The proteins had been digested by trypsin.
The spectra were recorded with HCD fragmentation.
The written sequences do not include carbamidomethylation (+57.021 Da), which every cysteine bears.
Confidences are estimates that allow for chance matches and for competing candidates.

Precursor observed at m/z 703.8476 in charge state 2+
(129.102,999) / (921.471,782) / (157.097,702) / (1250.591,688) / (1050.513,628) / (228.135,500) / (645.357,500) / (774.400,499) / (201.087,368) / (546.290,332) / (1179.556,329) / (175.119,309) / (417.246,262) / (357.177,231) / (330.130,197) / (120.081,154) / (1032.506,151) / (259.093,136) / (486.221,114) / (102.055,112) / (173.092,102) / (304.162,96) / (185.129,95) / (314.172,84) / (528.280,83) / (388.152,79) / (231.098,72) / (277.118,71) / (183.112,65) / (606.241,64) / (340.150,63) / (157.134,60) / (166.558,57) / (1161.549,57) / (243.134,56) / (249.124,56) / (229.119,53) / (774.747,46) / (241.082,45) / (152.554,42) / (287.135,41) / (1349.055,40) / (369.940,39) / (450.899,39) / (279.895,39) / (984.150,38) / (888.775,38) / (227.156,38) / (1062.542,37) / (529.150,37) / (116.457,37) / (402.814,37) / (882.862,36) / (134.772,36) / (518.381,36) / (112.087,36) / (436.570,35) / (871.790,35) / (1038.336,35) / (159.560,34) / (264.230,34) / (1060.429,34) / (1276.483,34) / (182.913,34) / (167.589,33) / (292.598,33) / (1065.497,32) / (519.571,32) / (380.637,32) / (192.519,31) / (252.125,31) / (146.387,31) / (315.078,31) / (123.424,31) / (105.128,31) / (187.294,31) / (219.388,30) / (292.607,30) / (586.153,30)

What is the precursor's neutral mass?
In daltons, 1405.681, from (m/z − 1.00728) × 2.

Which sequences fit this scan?
(+43.01)-IAEEFEVELER (99%)

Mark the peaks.
129.10 (a1) | 921.47 (y7) | 157.10 (b1) | 1250.59 (y10) | 1050.51 (y8) | 228.14 (b2) | 645.36 (y5) | 774.40 (y6) | 201.09 (int(AE)) | 546.29 (y4) | 1179.56 (y9) | 175.12 (y1) | 417.25 (y3) | 357.18 (b3) | 330.13 (int(AEE)) | 120.08 (imm. F) | 1032.51 (y8-H2O) | 259.09 (int(EE)) | 486.22 (b4) | 102.06 (imm. E) | 173.09 (int(AE-CO)) | 304.16 (y2) | 528.28 (y4-H2O) | 231.10 (int(EE-CO)) | 277.12 (int(EF)) | 1161.55 (y9-H2O) | 243.13 (int(EL)) | 249.12 (int(EF-CO)) | 229.12 (int(EV)) | 241.08 (int(EE-H2O)) | 287.14 (y2-NH3) | 112.09 (imm. R-NH3)

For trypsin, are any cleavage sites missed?
Missed cleavages: none.